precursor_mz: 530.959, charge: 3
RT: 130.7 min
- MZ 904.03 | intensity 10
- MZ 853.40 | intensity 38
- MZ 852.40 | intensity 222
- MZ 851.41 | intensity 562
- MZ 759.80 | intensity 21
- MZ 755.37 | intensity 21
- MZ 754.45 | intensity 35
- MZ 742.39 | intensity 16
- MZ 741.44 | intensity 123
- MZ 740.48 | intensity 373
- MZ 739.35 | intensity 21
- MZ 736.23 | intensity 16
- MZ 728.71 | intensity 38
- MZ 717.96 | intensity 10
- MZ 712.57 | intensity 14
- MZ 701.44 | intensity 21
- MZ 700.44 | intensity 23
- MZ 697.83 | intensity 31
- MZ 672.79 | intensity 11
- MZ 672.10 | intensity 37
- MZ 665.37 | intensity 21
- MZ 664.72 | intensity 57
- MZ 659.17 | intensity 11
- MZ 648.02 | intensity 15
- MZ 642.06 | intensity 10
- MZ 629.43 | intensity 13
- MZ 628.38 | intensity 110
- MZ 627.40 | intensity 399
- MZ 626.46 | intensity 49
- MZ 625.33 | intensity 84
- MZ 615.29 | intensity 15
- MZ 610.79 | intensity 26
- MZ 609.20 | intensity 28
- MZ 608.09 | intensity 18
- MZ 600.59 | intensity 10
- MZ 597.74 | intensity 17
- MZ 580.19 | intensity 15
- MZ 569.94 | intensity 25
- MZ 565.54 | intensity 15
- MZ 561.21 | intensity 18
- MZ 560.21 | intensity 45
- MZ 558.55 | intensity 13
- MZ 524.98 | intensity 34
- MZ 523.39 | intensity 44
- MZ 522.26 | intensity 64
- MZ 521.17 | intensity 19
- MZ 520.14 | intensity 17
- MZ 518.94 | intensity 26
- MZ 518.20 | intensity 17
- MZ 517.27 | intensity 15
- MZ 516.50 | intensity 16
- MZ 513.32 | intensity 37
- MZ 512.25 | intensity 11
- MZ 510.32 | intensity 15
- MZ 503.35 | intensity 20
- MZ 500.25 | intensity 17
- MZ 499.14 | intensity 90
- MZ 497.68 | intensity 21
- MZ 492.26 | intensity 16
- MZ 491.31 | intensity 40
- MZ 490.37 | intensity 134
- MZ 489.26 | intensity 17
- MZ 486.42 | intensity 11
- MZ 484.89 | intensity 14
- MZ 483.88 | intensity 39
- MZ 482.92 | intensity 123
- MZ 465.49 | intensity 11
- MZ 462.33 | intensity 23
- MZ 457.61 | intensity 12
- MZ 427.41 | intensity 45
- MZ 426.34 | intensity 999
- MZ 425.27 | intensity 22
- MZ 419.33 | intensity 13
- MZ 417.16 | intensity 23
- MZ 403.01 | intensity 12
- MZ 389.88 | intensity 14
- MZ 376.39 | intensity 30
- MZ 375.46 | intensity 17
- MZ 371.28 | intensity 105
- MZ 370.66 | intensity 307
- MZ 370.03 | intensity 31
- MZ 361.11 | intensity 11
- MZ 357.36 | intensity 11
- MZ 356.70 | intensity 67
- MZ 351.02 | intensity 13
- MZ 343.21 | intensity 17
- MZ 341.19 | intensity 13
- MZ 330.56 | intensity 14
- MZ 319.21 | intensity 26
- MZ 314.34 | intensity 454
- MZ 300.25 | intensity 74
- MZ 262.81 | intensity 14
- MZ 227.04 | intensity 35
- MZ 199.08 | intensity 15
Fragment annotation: [(314.34, "b3++"), (370.66, "b4++"), (426.34, "y6++"), (482.92, "y7++"), (490.37, "b2"), (491.31, "b2 13C"), (625.33, "y4"), (627.40, "b3"), (628.38, "b3 13C"), (740.48, "b4"), (741.44, "b4 13C"), (754.45, "y5"), (755.37, "y5 13C"), (851.41, "y6"), (852.40, "y6 13C")]
Top hit: (tmt)-LFHLPEYTWR
Confidence in the match: very strong
Modified residues: a TMT 6/10/11-plex tag on the N-terminus
Chemical formula: C75[13C]4H112N17[15N]O17
Theoretical neutral mass: 1589.8557 Da
Protein's organism: Homo sapiens
Observed mass: 1589.855 Da
Order not shown by the fragments: L1-F2, Y7-R10

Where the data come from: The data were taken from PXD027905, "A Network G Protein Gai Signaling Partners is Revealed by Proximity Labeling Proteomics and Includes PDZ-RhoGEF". The sample material stems from Homo sapiens. Reduction with DTT, chloroacetamide alkylation, trypsin digestion, C18 desalting, TMT10plex labeling, pooled, high-pH reversed-phase fractionation into 8 fractions; nano-LC C18 50 cm, Orbitrap Fusion, multinotch SPS-MS3 quantitation. The protein sample was treated with trypsin for digestion. Acquisition: CID on Orbitrap Fusion. Fragments were measured at unit resolution, so match them within 0.5 m/z.